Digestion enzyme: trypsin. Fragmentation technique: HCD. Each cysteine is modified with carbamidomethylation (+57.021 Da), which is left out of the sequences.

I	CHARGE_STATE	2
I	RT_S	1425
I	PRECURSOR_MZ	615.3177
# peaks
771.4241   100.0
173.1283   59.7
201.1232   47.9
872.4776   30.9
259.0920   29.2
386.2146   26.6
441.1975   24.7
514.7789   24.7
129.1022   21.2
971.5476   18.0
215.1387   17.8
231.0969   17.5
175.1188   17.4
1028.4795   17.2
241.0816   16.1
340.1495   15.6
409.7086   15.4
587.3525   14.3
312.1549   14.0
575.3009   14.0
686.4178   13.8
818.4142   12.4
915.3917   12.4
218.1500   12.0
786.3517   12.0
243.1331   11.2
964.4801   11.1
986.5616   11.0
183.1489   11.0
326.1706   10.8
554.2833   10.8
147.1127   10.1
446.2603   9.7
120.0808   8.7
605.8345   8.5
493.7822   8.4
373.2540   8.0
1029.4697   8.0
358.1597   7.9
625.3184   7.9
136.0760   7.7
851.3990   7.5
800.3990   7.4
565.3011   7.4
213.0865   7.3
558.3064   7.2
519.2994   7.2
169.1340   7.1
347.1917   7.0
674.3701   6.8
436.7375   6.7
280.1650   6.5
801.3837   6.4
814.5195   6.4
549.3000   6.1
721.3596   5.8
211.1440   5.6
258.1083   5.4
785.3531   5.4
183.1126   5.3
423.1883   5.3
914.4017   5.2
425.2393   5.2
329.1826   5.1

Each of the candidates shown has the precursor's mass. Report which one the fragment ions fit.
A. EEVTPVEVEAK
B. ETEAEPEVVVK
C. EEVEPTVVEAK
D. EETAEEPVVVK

A
Matches (b and y ions) = 13 for A, 2 for B, 9 for C and 3 for D.

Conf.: 99%
Fragment matches: 771.4241 [y(7)], 201.1232 [y(2)-NH3], 872.4776 [y(8)], 259.0920 [b(2)], 386.2146 [y(7)++], 441.1975 [b(4)-H2O], 129.1022 [y(1)-H2O], 971.5476 [y(9)], 231.0969 [a(2)], 241.0816 [b(2)-H2O], 340.1495 [b(3)-H2O], 575.3009 [y(5)], 218.1500 [y(2)], 326.1706 [int. PVE], 554.2833 [int. PVEVE], 147.1127 [y(1)], 446.2603 [y(4)], 358.1597 [b(3)], 625.3184 [int. PVEVEA], 347.1917 [y(3)], 674.3701 [y(6)], 436.7375 [y(8)++], 425.2393 [int. PVEV], 329.1826 [y(3)-H2O]